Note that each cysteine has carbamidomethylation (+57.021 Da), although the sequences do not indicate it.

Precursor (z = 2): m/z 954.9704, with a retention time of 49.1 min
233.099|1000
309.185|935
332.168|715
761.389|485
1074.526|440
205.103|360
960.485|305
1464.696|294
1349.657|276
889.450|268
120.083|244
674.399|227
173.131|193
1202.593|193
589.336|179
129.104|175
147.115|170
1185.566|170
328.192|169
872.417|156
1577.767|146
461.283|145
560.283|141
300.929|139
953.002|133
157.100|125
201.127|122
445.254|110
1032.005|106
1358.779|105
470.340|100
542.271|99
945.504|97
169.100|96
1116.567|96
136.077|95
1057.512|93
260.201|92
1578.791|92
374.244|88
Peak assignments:
  147.115 y1 +K
  260.201 y2 +L
  374.244 y3 +N
  461.283 y4 +S
  589.336 y5 +Q
  761.389 y7 +GD
  889.450 y8 +Q
  960.485 y9 +A
  1074.526 y10 +N
  1202.593 y11 +Q
  1349.657 y12 +F
  1464.696 y13 +D
  1577.767 y14 +L
  233.099 b2 +TM
  332.168 b3 +V
  445.254 b4 +L
  560.283 b5 +D
  129.104 y1-H2O
  872.417 y8-NH3
  1057.512 y10-NH3
  1185.566 y11-NH3
  542.271 b5-H2O
  205.103 a2
  328.192 int(VLD)
  120.083 imm F
Candidates:
- TMVLDFQNAQGDQSNLK	0.99
Modified residues: none; Monoisotopic mass: 1907.9047 Da; Intensity explained: 71%; Bond coverage: 14 of 16; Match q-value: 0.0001; Precursor neutral mass: 1907.926 Da; Stretches of unproven order: T1-M2, G11-D12

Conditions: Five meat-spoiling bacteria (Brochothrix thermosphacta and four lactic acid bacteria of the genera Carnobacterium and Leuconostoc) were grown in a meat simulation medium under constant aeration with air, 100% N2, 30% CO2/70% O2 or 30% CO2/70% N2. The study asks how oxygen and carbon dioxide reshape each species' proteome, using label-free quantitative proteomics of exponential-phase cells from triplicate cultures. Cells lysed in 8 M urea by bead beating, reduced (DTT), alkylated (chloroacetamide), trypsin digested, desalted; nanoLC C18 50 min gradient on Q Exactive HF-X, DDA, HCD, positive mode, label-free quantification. Recorded for this sample: material: bacterial cells; medium: meat simulation medium; time: exponential growth phase. Proteolysis was carried out with trypsin. Precursors were fragmented using HCD; instrument: Q Exactive HF-X.